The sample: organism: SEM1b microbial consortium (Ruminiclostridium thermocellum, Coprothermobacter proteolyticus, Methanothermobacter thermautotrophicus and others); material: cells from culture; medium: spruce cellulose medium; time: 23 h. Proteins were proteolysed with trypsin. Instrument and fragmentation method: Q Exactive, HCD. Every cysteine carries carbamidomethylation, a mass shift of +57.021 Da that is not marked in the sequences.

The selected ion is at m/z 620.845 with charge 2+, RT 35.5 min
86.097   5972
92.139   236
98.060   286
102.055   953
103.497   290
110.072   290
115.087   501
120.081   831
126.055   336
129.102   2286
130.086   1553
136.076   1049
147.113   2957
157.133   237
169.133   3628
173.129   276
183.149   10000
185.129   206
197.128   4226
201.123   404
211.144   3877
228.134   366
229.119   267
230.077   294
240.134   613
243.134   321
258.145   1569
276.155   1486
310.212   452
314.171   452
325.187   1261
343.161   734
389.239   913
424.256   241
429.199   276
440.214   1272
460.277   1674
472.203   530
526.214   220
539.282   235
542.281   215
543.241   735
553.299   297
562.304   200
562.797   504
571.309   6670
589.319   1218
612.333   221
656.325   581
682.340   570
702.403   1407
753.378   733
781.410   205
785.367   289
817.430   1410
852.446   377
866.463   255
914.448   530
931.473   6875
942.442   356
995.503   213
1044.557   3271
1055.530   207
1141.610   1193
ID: VPINDLEALEK
Certainty: very strong
Mods: none; Intensity explained: 90%; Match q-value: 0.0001; Protein: Acetylornithine aminotransferase (argD, A3DGK8); Species: Acetivibrio thermocellus; Measured neutral mass: 1239.675 Da; Stretches of unproven order: none
Assignments:
| m/z | ion |
|---|---|
| 86.097 | imm(L/I) |
| 102.055 | imm(E) |
| 129.102 | y1-H2O+ |
| 130.086 | y1-NH3+ |
| 147.113 | y1+ |
| 157.133 | int(AL-CO) |
| 169.133 | a2+ |
| 183.149 | int(PI-CO) |
| 185.129 | int(AL) |
| 197.128 | b2+ |
| 201.123 | int(DL-CO) |
| 211.144 | int(PI) |
| 228.134 | int(IN) |
| 229.119 | int(DL) |
| 230.077 | int(ND) |
| 243.134 | int(LE) |
| 258.145 | y2-H2O+ |
| 276.155 | y2+ |
| 310.212 | b3+ |
| 314.171 | int(LEA) |
| 325.187 | int(PIN) |
| 343.161 | int(IND) |
| 389.239 | y3+ |
| 424.256 | b4+ |
| 429.199 | int(DLEA) |
| 440.214 | int(PIND) |
| 460.277 | y4+ |
| 472.203 | int(NDLE) |
| 539.282 | b5+ |
| 553.299 | int(PINDL) |
| 562.304 | y10-H2O++ |
| 562.797 | y10-NH3++ |
| 571.309 | y10++ |
| 589.319 | y5+ |
| 612.333 | prec-NH3++ |
| 682.340 | int(PINDLE) |
| 702.403 | y6+ |
| 781.410 | b7+ |
| 817.430 | y7+ |
| 852.446 | b8+ |
| 914.448 | y8-NH3+ |
| 931.473 | y8+ |
| 1044.557 | y9+ |
| 1141.610 | y10+ |